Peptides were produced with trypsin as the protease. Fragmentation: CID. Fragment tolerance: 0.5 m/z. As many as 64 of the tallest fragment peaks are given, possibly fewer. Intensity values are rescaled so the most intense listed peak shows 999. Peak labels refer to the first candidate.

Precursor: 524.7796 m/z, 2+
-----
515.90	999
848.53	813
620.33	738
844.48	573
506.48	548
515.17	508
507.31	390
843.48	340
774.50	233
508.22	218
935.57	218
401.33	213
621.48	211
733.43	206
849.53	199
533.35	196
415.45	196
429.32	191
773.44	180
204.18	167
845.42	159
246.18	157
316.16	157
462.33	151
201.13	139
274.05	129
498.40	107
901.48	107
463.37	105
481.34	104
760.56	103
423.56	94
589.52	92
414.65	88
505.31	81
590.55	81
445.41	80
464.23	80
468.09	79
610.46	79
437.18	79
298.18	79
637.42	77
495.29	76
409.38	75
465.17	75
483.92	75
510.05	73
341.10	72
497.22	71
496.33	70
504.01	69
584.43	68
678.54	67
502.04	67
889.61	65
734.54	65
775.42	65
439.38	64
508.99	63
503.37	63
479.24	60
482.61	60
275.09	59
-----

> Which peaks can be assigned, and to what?
y4: 462.33
y5 +A: 533.35
y6 +S: 620.33
y7 +L: 733.43
y8 +D: 848.53
y9 +S: 935.57
b2 +LS: 201.13
b3 +D: 316.16
b4 +L: 429.32
b3-H2O: 298.18
a4: 401.33
a8: 773.44
parent-H2O 2+: 515.90
y6 13C: 621.48
y7 13C: 734.54
y8 13C: 849.53

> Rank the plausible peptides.
LSDLSADVTK (0.99)